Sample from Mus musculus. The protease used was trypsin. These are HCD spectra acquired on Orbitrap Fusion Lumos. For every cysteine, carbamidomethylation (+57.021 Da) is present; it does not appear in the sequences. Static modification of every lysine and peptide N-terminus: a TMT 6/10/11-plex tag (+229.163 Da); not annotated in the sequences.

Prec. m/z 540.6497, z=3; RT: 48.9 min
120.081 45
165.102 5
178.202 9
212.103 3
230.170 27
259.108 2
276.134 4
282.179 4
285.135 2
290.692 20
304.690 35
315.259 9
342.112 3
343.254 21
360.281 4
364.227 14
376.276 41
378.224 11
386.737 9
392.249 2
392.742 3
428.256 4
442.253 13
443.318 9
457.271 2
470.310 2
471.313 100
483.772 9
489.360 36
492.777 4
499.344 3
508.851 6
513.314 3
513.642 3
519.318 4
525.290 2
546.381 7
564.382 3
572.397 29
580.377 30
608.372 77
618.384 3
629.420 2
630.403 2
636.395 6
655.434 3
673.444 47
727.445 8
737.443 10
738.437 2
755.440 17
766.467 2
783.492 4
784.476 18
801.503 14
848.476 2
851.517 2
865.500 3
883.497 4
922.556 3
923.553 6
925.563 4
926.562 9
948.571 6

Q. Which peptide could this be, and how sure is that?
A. LQHFQTM[+15.9949]LK
Probability correct: 99%

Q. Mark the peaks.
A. F immonium (120.08), whole tag (230.17), int(FQ) (276.13), int(HF) (285.14), b3++ (304.69), a1 (315.26), b1 (343.25), y1 (376.28), b4++ (378.22), b5++ (442.25), a2 (443.32), b2 (471.31), b6-H2O++ (483.77), y2 (489.36), b6++ (492.78), prec-CH4SO+++ (519.32), y3-CH4SO (572.40), a3 (580.38), b3 (608.37), y3-H2O (618.38), y3 (636.40), y4-CH4SO (673.44), a4 (727.45), y4 (737.44), b4 (755.44), y5-CH4SO (801.50), y5-NH3 (848.48), y5 (865.50), b5 (883.50), y6-CH4SO (948.57)

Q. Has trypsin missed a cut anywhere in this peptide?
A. Missed sites: 0.

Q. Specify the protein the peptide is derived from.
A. PTB-containing, cubilin and LRP1-interacting protein (Pid1, Q3UBG2), residues 9 to 17.